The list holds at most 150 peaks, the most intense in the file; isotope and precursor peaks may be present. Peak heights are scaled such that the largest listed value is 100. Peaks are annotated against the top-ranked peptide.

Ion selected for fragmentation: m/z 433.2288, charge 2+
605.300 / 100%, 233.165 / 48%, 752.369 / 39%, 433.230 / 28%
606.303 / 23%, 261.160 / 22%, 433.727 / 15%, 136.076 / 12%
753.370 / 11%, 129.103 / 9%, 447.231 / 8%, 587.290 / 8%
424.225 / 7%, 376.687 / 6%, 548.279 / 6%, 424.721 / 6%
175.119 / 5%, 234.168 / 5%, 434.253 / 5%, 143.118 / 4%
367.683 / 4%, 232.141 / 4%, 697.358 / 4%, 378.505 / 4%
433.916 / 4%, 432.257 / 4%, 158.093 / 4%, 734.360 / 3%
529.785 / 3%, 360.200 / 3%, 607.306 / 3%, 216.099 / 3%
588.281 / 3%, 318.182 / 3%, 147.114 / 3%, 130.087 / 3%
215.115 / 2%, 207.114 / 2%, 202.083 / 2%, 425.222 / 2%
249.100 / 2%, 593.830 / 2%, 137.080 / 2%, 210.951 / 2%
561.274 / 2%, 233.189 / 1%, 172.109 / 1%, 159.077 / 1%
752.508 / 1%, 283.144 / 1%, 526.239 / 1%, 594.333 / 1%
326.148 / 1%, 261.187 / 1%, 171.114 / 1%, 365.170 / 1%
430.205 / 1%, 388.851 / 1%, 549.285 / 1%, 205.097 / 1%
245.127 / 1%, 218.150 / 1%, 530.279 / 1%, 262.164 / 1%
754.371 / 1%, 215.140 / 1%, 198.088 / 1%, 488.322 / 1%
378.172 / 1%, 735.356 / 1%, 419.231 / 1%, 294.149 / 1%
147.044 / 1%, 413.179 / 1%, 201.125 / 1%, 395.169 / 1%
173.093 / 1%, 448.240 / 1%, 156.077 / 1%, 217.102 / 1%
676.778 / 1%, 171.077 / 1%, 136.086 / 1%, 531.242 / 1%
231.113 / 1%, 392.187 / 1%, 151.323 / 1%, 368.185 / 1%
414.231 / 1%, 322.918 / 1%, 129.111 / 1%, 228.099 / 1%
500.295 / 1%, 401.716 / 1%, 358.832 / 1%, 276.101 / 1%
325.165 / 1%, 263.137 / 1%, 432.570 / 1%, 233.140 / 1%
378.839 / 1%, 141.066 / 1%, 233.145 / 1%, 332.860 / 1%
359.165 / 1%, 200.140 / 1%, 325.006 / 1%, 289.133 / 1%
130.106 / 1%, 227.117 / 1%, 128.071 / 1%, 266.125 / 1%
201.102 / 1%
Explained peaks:
- 605.30: y6
- 233.17: a2
- 752.37: y7
- 433.23: parent 2+
- 606.30: y6 iso1
- 261.16: b2
- 753.37: y7 iso1
- 447.23: y4
- 587.29: y6-H2O
- 424.23: parent-H2O 2+
- 376.69: y7 2+
- 548.28: y5
- 424.72: parent-NH3 2+
- 175.12: y1
- 234.17: a2 iso1
- 367.68: y7-H2O 2+
- 232.14: y2
- 158.09: y1-NH3
- 734.36: y7-H2O
- 360.20: y3
- 607.31: y6 iso2
- 216.10: internal SQ
- 318.18: b3
- 215.12: y2-NH3
- 425.22: parent-NH3 2+ iso1
- 159.08: internal GT
- 430.21: y4-NH3
- 549.29: y5 iso1
- 205.10: internal FG
- 262.16: b2 iso1
- 754.37: y7 iso2
- 198.09: internal SQ-H2O
- 419.23: b4
- 294.15: y6-H2O 2+
- 217.10: internal SQ iso1
- 368.19: y7-H2O 2+ iso1
- 141.07: internal GT-H2O
- 233.15: y2 iso1
Leading candidate: IFGTSQGR
Estimated confidence: near certain, 99%
Next best: none found
Modified residues: none; Theoretical neutral mass: 864.4454 Da; Intensity explained: 75%; Backbone bonds with an ion: 7 of 7; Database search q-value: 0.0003; Organism: Dictyostelium discoideum; Observed mass: 864.443 Da

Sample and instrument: The analysed material came from Dictyostelium discoideum. O-fucosylated proteins of Dictyostelium discoideum slugs were captured by immunoprecipitation with anti-O-Ser-fucose antibodies. Wild-type AX3 was compared with a spy knockout lacking the O-fucosyltransferase, using three biological replicates with three technical replicates each. Conditions of this sample: strain: AX3; genotype: wild type; treatment: immunoprecipitation with anti-O-Ser-fucose antibody; extract: anti-FOS immunoprecipitate. Proteolysis: trypsin. MS instrument: Q Exactive Plus | fragmentation: HCD.